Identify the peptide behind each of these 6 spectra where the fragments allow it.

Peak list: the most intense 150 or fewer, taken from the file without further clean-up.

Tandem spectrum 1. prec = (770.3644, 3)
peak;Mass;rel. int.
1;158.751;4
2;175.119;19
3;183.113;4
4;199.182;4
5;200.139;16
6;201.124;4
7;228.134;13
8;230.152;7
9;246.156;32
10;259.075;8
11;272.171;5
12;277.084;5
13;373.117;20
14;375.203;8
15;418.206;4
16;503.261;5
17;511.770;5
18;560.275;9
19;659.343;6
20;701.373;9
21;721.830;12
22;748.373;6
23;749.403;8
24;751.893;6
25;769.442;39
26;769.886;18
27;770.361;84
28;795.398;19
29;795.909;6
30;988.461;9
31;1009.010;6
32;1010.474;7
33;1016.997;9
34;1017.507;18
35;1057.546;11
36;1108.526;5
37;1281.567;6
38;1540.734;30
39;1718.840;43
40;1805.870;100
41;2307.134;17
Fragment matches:
y1 +R	175.12
y2 +A	246.16
y4 +GD	418.21
y12^2	701.37
y13^2 +T	751.89
y14^2 +S	795.40
y15 +E	1718.84
y16 +S	1805.87
y18^2 +NL	1017.00
b2 +EM[Oxidation]	277.08
b2-18	259.08
b3-18	373.12
precursor^3	770.36
int. LS-18	183.11
int. NL-28	200.14
int. LS	201.12
int. NL	228.13
y18^2 isotope	1017.51
Candidates, best first:
  EM[Oxidation]NLSESTFVLRPQQDGDAR | good, 90%
PTMs: oxidation on M2
Elemental formula: C95H153N29O36S
Calculated monoisotopic mass: 2308.0754 Da
Neutral mass: 2308.071 Da
Order not shown by the fragments: E1-M2, N3-L4, F9-D16, G17-D18

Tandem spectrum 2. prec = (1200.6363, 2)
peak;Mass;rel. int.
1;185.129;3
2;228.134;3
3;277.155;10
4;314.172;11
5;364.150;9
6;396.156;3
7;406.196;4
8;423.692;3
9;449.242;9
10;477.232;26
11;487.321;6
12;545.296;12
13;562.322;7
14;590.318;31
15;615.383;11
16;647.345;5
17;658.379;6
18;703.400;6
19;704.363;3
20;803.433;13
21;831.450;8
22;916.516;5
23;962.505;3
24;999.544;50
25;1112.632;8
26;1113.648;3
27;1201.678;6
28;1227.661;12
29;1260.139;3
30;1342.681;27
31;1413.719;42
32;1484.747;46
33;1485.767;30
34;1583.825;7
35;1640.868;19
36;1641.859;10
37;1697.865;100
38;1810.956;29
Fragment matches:
y4	487.32
y6 +GA	615.38
y8 +SE	831.45
y10 +PA	999.54
y11 +L	1112.63
y12 +D	1227.66
y13 +D	1342.68
y14 +A	1413.72
y15 +A	1484.75
y16 +V	1583.83
y17 +G	1640.87
y18 +G	1697.87
y19 +I	1810.96
y20^2 +L	962.51
b2 +LA	185.13
b3 +E	314.17
b4 +Y	477.23
b5 +L	590.32
b6 +I	703.40
b9 +GGV	916.52
a4	449.24
a5	562.32
int. NI	228.13
int. YL	277.16
int. AEY	364.15
int. EYL	406.20
y17 isotope	1641.86
Candidates, best first:
  LAEYLIGGVAADDLPASEGANILK | firm, 99%
PTMs: none
Elemental formula: C107H174N26O36
Calculated monoisotopic mass: 2399.2584 Da
Neutral mass: 2399.258 Da
Order not shown by the fragments: L1-A2, P15-A16, S17-E18, G19-A20, N21-K24

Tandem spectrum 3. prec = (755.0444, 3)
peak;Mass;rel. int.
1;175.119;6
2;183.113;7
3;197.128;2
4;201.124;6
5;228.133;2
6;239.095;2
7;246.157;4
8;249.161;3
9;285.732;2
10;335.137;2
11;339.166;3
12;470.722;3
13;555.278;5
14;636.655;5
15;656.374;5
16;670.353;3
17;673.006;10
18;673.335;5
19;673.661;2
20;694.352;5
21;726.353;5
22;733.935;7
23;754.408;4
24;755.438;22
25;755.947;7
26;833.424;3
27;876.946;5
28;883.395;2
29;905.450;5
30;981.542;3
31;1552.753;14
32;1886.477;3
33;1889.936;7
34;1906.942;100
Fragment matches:
y1 +R	175.12
y2 +A	246.16
y9^2	555.28
y12^2 +LND	726.35
y13 +T	1552.75
y14^2 +L	833.42
y15^2 +S	876.95
y16^2 +G	905.45
y17 +P	1906.94
y17-17	1889.94
b3-18	339.17
a2	201.12
int. VQ	228.13
Candidates, best first:
  EVQPGSLTLNDYDFQRPGAR | good, 90%
PTMs: none
Elemental formula: C98H151N29O33
Calculated monoisotopic mass: 2262.1029 Da
Neutral mass: 2262.111 Da
Order not shown by the fragments: E1-Q3, L9-D11, Y12-G18

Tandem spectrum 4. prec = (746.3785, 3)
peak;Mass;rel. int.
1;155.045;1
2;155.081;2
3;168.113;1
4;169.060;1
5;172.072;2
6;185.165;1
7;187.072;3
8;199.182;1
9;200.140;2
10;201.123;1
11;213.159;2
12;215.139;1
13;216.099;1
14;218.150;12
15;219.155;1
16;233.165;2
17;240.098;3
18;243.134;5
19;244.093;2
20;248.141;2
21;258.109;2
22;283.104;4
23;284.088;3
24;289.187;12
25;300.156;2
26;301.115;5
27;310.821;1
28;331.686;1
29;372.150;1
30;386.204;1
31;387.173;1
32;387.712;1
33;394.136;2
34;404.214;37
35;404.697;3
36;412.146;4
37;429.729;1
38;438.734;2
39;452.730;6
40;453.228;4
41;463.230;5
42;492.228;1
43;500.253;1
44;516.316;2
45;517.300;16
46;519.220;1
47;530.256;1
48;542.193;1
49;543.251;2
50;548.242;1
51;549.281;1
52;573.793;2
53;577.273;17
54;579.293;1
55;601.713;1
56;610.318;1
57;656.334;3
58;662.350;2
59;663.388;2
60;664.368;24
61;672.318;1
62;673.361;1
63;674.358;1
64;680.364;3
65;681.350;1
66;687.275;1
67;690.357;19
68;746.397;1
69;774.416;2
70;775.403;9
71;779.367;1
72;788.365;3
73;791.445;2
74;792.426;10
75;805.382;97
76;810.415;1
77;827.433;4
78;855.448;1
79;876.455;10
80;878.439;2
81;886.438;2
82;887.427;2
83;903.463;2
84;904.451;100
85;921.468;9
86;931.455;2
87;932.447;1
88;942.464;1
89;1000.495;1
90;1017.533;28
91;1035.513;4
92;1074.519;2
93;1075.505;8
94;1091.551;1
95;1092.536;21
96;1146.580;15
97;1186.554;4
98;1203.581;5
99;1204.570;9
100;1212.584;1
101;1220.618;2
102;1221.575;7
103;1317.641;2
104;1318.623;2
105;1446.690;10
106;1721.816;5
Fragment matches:
y11	1220.62
b7	775.40
b8 +E	904.45
b9 +L	1017.53
b10 +E	1146.58
y11-17	1203.58
b8-18	886.44
b8-17	887.43
b9-17	1000.50
a8	876.46
int. AGE-18	240.10
int. AGE	258.11
int. GEL	300.16
Candidates, best first:
  QYLAGELELEFTPQGTLAEK | tentative, 55%
Neutral mass: 2236.114 Da

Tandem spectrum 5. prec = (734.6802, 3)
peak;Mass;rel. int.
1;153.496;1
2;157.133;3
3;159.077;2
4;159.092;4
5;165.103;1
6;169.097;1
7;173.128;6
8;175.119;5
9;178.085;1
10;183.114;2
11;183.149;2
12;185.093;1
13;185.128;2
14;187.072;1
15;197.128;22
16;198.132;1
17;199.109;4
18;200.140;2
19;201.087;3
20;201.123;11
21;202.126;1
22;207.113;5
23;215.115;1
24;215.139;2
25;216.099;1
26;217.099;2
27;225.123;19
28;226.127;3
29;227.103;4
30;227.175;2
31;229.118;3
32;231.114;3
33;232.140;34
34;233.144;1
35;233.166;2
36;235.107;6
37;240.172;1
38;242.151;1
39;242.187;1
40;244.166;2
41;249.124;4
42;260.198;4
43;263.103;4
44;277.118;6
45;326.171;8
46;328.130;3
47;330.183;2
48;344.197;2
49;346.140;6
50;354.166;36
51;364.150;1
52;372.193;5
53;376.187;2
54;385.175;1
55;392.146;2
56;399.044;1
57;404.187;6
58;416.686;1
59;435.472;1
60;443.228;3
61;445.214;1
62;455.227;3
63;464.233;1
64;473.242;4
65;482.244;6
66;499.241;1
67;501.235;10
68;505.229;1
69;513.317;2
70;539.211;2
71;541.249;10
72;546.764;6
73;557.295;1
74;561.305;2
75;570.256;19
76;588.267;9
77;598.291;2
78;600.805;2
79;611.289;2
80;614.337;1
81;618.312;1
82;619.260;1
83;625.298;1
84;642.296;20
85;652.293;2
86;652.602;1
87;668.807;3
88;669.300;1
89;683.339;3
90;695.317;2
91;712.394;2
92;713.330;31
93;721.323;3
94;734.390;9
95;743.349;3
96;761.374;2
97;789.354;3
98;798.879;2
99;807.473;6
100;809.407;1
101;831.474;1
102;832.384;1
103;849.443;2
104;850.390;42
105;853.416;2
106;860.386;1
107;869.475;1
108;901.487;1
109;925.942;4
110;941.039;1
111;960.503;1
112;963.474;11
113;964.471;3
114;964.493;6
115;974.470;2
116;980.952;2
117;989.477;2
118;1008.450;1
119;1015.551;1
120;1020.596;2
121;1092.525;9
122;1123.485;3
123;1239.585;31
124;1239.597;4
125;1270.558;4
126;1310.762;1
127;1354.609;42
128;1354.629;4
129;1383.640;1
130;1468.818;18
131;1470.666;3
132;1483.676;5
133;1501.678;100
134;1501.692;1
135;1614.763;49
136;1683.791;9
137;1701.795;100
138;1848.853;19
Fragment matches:
y1 +R	175.12
y2 +G	232.14
y4 +GD	404.19
y5 +H	541.25
y6 +T	642.30
y7 +A	713.33
y8 +H	850.39
y9 +L	963.47
y9^2	482.24
y10 +E	1092.53
y10^2	546.76
y11 +F	1239.59
y12 +D	1354.61
y13 +F	1501.68
y14 +L	1614.76
y15 +S	1701.80
y16 +F	1848.85
b2 +[Gln->pyro-Glu]-QL	225.12
b3 +E	354.17
b4 +F	501.24
b5 +S	588.27
y2-17	215.12
y7-18	695.32
y8-18	832.38
y9-18^2	473.24
y11-18^2	611.29
y12-18^2	668.81
y12-17^2	669.30
y13-18	1483.68
y14-18^2	798.88
y15-18	1683.79
y17-17^2	980.95
b2-18	207.11
b5-18	570.26
b6-18	683.34
a2	197.13
a3	326.17
int. SL-28	173.13
int. SL-18	183.11
int. SL	201.12
int. FS-18	217.10
int. FS	235.11
int. EF-28	249.12
int. FD	263.10
int. EF	277.12
int. EFS-18	346.14
int. EFS	364.15
int. LFD	376.19
int. DFE	392.15
int. DFEL	505.23
int. FDFE	539.21
a2 isotope	198.13
int. SL isotope	202.13
b2 isotope	226.13
y2 isotope	233.14
y9 isotope	964.47
Candidates, best first:
  [Gln->pyro-Glu]-QLEFSLFDFELHATHGDGR | firm, 99%
PTMs: cyclisation to pyroglutamate on the N-terminus
Elemental formula: C100H140N26O31
Calculated monoisotopic mass: 2201.0178 Da
Neutral mass: 2201.019 Da
Order not shown by the fragments: Q1-L2, G16-D17

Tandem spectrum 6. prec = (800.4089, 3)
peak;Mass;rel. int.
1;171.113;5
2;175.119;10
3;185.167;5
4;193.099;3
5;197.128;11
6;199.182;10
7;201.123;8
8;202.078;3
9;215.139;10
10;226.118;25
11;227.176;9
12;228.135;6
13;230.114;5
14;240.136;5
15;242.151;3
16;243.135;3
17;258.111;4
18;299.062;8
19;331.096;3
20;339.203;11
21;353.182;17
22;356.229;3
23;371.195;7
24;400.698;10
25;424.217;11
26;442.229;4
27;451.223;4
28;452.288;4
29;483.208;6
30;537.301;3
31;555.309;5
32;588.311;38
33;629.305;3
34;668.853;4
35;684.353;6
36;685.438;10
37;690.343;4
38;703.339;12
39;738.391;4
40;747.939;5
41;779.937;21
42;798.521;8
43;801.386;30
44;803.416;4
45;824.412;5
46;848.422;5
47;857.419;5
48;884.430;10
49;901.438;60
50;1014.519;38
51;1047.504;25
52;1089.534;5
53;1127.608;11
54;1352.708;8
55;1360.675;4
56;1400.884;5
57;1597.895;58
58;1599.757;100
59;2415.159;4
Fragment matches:
y1 +R	175.12
y5	588.31
y6 +D	703.34
y7^2 +P	400.70
y8 +T	901.44
y8^2	451.22
y9 +L	1014.52
y10 +L	1127.61
y12 +PQ	1352.71
b2 +EL	243.14
b3 +Q	371.20
b4 +A	442.23
b5 +L	555.31
b6 +E	684.35
b8 +AE	884.43
b9 +Y	1047.50
b3-18	353.18
b4-18	424.22
b5-18	537.30
a2	215.14
int. LL-28	199.18
int. PQ	226.12
int. LL	227.18
int. TQ	230.11
int. LQ	242.15
int. PQL	339.20
int. PQLL	452.29
Candidates, best first:
  ELQALEAEYPQLLTPDSPTQR | firm, 99%
PTMs: none
Elemental formula: C105H167N27O37
Calculated monoisotopic mass: 2398.2016 Da
Neutral mass: 2398.205 Da
Order not shown by the fragments: E1-L2, A7-E8, P10-Q11, S17-Q20

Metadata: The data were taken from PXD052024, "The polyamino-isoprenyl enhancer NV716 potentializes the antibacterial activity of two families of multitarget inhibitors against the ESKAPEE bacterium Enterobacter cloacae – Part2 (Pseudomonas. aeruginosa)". The sample comes from Pseudomonas aeruginosa BWHPSA046. Digestion enzyme: trypsin. The data come from Q Exactive Plus. Fragment peaks have been charge-reduced to 1+ wherever their charge could be determined.